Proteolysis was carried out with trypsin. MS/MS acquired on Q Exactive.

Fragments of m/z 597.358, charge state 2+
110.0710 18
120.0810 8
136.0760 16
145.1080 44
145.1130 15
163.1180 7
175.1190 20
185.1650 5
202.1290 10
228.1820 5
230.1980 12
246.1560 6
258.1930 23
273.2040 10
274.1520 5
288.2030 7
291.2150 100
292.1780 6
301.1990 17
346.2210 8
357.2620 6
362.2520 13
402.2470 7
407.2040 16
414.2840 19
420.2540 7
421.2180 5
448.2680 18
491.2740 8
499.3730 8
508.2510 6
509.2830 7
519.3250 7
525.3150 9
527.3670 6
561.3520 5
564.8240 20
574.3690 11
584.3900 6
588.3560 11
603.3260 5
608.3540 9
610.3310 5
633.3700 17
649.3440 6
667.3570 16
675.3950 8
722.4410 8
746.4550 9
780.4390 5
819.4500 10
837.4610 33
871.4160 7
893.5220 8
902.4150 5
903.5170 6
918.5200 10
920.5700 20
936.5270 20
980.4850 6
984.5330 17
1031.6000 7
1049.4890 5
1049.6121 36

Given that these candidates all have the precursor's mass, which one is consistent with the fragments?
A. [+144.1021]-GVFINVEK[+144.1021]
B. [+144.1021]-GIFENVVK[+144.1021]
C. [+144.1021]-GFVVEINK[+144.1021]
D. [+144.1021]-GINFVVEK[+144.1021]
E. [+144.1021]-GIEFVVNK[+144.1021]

Which one? A, [+144.1021]-GVFINVEK[+144.1021]. Matched b and y ion counts: 11 for A, 3 for B, 5 for C, 6 for D and 3 for E.

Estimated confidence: firm, 99%
Ions assigned:
ion	m/z
y(1) +K[+144.1021]	291.2150
y(2) +E	420.2540
y(3) +V	519.3250
y(4) +N	633.3700
y(5) +I	746.4550
y(6) +F	893.5220
b(1) +[+144.1021]-G	202.1290
b(2) +V	301.1990
b(3) +F	448.2680
b(4) +I	561.3520
b(5) +N	675.3950
y(2)-H2O	402.2470
a(2)	273.2040
p-H2O 2+	588.3560
Imm-F	120.0810
tag ion	145.1080